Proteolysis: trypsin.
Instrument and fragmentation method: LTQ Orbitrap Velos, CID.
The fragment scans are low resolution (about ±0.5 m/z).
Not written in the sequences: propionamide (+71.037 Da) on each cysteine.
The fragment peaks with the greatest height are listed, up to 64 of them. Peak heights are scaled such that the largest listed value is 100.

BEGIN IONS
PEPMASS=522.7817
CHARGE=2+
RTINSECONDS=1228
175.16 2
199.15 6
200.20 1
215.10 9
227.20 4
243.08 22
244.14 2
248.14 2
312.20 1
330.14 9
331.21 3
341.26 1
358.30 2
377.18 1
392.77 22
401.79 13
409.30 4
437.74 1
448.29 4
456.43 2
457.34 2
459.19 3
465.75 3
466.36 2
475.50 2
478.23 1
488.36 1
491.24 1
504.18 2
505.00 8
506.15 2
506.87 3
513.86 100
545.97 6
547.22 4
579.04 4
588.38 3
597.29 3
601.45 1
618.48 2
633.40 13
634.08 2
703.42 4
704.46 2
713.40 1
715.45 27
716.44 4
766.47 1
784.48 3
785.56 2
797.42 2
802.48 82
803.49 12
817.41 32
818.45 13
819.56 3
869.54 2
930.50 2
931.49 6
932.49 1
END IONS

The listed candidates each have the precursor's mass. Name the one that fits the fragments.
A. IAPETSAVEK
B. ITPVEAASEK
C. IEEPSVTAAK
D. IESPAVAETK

Candidate D: IESPAVAETK. The counts of b and y ions that match are 3 for A, 6 for B, 5 for C and 15 for D.

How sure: 99%
Annotated peaks: a(2) 215.10 | b(2) 243.08 | y(2) 248.14 | b(3) 330.14 | y(7)++ 358.30 | y(3) 377.18 | y(8)-H2O++ 392.77 | y(8)++ 401.79 | b(4)-H2O 409.30 | y(4) 448.29 | y(9)++ 466.36 | precursor-H2O++ 513.86 | b(6) 597.29 | y(7) 715.45 | y(7) 13C 716.44 | y(8)-H2O 784.48 | y(8)-H2O 13C 785.56 | b(8) 797.42 | y(8) 802.48 | y(8) 13C 803.49 | y(9) 931.49 | y(9) 13C 932.49